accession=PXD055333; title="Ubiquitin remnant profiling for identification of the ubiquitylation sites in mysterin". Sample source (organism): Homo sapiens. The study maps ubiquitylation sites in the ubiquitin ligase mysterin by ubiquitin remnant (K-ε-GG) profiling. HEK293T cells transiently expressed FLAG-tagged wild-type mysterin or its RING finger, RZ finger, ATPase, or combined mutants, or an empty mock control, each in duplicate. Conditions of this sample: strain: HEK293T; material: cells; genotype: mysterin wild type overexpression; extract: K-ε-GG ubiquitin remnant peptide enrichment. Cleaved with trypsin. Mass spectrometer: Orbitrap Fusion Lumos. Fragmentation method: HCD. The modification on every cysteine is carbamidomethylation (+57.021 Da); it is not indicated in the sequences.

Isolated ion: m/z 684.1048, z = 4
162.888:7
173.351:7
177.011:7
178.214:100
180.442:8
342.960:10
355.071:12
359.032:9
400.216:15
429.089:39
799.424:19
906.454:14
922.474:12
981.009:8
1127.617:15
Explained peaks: y6++ 400.216, y6+ 799.424, y15++ 906.454, b8+ 922.474
Top candidate: EWAHATIIPK(+114.04)VLAMSGDPNYLHR
Confidence in the match: low, 60%
Other contenders: anything else, low, 40%